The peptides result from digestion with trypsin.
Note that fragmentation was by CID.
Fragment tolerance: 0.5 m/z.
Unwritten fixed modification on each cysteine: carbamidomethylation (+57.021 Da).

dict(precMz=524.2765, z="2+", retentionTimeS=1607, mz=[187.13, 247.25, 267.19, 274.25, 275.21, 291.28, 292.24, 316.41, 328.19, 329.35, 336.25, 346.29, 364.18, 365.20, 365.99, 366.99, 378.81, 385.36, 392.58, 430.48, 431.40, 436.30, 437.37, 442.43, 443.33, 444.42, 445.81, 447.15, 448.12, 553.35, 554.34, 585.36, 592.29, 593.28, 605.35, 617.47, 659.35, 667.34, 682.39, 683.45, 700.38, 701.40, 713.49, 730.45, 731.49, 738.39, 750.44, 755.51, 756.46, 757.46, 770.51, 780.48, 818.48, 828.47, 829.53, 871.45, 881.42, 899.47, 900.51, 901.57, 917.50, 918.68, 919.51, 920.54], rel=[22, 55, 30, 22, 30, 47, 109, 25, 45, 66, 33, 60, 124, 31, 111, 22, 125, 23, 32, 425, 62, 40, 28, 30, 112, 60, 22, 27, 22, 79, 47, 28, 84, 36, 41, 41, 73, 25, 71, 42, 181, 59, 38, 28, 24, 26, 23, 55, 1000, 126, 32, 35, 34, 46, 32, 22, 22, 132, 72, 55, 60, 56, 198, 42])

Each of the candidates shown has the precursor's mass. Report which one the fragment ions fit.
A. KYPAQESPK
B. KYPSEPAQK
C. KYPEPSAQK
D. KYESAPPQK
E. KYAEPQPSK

Choice B, KYPSEPAQK.

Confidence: near certain
Peak identities: 274.25 b2-H2O; 292.24 b2; 346.29 y3; 378.81 y7++; 443.33 y4; 605.35 b5; 659.35 y6; 738.39 y7-H2O; 755.51 b7-H2O; 756.46 y7; 757.46 y7 M+1; 919.51 y8; 920.54 y8 M+1